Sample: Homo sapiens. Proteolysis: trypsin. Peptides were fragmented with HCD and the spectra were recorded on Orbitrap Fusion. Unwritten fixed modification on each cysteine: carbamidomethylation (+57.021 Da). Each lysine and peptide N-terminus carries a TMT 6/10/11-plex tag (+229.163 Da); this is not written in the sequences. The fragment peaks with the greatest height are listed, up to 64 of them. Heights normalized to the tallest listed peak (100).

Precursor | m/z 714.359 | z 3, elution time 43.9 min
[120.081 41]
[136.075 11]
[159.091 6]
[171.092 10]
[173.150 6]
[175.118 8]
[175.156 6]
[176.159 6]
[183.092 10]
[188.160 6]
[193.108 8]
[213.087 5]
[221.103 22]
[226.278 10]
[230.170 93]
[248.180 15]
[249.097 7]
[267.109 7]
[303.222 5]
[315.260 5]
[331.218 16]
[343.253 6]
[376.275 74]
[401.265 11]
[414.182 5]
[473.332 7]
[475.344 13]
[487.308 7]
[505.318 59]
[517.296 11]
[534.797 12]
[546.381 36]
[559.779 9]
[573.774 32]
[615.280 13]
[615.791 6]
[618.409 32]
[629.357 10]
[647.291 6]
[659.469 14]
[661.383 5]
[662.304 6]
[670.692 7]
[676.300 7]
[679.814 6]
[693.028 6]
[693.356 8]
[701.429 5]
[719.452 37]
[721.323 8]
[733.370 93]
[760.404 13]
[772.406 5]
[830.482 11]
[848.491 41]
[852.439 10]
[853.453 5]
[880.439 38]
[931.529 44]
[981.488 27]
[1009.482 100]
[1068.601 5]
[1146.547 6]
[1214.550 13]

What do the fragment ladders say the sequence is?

The 3+ precursor at m/z 714.359 corresponds to a neutral mass of 2140.055 Da.

The y ladder begins at 19.018 (water plus a proton) and is read from the C-terminus:
y1 376.275: +357.257 = K(+229.16)
y2 505.318: +129.043 = E
y4 719.452: +214.134 = a gap that fits L/I + T (order open)
y5 848.491: +129.039 = E
What remains between the final y ion and the whole peptide (MH+)? 1292.57 = unidentified residues

b series from the N-terminal end, starting value H+ (1.007):
b1 331.218: +330.211 = T with the terminal +229.16
b2 517.296: +186.078 = W
b4 733.370: +216.074 = a gap that fits D + T, or E + S (order open)
b5 880.439: +147.069 = F
b6 1009.482: +129.043 = E
b7 1146.547: +137.065 = H

b 1146.547 plus y 848.491 differs from the neutral mass plus two protons by 147.03 = M(+15.99)

So far the sequence reads TW(216.074 Da)FEHM(ox)E(214.134 Da)EK, with masses in place of the unread parts.

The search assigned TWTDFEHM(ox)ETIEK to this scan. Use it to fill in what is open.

- TD: calculated 216.075, observed 216.074
- TI: calculated 214.132, observed 214.134
Its calculated mass is 2140.055 Da, and the precursor gives 2140.055.

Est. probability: 0.99
Fragment matches:
120.081: imm. F
159.091: imm. W
230.170: cleaved tag
249.097: EH-H2O internal
267.109: EH internal
303.222: a(1)
331.218: b(1)
376.275: y(1)
487.308: y(2)-H2O
505.318: y(2)
517.296: b(2)
573.774: b(7)^2
647.291: b(8)^2
693.028: precursor-CH4SO^3
693.356: precursor-CH4SO^3 13C
719.452: y(4)
733.370: b(4)
830.482: y(5)-H2O
848.491: y(5)
852.439: a(5)
880.439: b(5)
931.529: y(6)-CH4SO
981.488: a(6)
1009.482: b(6)
1146.547: b(7)